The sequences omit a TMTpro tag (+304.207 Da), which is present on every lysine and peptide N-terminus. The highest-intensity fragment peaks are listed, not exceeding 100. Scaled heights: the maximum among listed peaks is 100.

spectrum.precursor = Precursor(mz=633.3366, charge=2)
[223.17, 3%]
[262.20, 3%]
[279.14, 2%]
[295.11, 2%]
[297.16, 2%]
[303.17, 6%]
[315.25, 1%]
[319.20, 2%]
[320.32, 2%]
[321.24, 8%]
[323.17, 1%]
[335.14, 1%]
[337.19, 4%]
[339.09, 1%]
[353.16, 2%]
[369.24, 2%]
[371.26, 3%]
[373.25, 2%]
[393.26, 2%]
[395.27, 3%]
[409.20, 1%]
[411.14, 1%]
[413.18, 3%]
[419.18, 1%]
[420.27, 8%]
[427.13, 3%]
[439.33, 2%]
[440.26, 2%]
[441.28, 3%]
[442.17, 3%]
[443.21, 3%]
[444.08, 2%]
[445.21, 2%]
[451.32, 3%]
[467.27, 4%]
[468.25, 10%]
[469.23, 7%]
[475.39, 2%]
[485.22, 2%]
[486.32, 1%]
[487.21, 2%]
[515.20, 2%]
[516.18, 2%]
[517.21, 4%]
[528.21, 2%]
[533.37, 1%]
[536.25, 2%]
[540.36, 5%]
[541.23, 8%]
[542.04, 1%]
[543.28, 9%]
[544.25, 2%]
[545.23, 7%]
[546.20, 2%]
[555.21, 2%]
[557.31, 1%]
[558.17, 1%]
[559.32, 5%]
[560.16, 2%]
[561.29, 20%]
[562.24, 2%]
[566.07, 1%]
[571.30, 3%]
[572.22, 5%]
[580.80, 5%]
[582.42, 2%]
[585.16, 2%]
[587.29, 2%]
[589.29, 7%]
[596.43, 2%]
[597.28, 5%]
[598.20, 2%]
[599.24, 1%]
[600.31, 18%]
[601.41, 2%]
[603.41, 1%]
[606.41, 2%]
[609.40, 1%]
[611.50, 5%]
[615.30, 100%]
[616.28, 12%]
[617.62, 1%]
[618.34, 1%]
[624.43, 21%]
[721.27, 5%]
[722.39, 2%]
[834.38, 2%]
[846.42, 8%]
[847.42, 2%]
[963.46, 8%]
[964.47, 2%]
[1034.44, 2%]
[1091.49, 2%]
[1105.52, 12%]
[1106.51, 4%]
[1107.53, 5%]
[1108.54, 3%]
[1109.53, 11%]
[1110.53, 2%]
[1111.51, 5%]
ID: DATELEAGR
Assignment confidence: very likely, 90%
PTMs: only the fixed ones
Elemental formula: C46[13C]7H89N13[15N]2O20
Calculated mass: 1264.6584 Da
Precursor error: +0.2 ppm
Matched intensity: 16%
Bond coverage: 5 of 8
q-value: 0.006
Taxon: Drosophila melanogaster
Neutral mass: 1264.659 Da
Order not shown by the fragments: A2-E4, A7-G8
Matched peaks:
624.43	precursor-H2O^2+
846.42	y8
963.46	b6
420.27	b1
545.23	y5
303.17	y3
721.27	b4
964.47	b6 M+1
834.38	b5
847.42	y8 M+1
1091.49	b8
546.20	y5 M+1
722.39	b4 M+1

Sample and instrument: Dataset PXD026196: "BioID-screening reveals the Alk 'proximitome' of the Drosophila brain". The biological source of the sample is Drosophila melanogaster. Sample conditions: material: larval brain; extract: streptavidin pull-down of biotinylated proteins. The peptides result from digestion with trypsin. Fragment spectra were generated by CID and measured on Orbitrap Fusion Lumos. Fragment m/z values are accurate only to about 0.5.